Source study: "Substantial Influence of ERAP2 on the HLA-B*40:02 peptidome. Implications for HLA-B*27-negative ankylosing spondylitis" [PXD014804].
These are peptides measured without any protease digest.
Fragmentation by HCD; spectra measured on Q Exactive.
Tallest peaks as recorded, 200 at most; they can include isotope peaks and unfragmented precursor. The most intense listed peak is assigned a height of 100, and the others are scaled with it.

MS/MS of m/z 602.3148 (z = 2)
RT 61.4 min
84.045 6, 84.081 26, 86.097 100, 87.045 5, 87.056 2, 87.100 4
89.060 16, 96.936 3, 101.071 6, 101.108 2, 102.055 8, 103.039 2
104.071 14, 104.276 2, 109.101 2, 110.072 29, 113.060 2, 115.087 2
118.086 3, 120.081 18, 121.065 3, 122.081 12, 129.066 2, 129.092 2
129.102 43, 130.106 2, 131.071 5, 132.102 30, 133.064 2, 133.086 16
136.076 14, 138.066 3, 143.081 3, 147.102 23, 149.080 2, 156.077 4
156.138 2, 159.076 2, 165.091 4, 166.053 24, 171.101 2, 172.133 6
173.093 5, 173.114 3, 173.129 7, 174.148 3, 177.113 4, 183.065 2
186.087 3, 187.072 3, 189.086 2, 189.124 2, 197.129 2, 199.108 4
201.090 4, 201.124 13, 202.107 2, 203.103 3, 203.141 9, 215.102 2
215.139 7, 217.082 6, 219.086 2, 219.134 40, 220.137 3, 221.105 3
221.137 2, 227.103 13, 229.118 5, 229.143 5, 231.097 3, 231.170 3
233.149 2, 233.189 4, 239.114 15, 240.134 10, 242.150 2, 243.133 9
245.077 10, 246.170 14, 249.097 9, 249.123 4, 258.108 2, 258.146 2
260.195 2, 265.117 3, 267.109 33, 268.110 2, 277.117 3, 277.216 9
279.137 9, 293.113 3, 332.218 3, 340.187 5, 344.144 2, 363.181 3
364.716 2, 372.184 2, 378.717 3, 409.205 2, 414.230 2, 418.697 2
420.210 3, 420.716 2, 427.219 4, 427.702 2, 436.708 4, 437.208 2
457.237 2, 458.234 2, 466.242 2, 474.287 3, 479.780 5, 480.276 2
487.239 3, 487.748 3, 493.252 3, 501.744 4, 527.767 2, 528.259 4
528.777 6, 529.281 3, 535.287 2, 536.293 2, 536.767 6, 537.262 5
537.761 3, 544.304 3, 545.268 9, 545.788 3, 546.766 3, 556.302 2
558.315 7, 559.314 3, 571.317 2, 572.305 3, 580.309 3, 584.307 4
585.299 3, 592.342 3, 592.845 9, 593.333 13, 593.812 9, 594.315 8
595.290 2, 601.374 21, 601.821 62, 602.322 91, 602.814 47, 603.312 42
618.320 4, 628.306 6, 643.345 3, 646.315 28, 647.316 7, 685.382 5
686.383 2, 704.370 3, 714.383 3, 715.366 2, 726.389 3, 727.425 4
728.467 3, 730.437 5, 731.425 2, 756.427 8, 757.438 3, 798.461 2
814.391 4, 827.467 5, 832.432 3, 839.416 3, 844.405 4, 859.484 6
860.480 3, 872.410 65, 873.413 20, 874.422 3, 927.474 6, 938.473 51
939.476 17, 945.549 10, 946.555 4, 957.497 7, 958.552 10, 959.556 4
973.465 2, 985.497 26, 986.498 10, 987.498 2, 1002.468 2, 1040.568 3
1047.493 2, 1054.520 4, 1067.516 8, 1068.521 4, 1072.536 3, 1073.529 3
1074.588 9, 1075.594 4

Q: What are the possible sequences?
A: REATSTPEISL
Conf.: 0.98

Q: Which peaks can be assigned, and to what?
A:
84.045  E-H2O immonium
86.097  L/I immonium
87.100  L/I immonium 13C
102.055  E immonium
132.102  y1
201.124  y2-H2O
219.134  y2
220.137  y2 13C
332.218  y3
340.187  int PEI
363.181  b7-H2O(2+)
372.184  b7(2+)
427.219  int PEIS
427.702  b8-H2O(2+)
436.708  b8(2+)
437.208  b8(2+) 13C
458.234  b4
493.252  b9(2+)
527.767  b10-H2O(2+)
528.259  b10-NH3(2+)
536.767  b10(2+)
545.268  b5
558.315  y5
559.314  y5 13C
618.320  a6
628.306  b6-H2O
646.315  b6
647.316  b6 13C
872.410  b8
873.413  b8 13C
874.422  b8 13C2
957.497  a9
985.497  b9
986.498  b9 13C
987.498  b9 13C2
1054.520  b10-H2O
1072.536  b10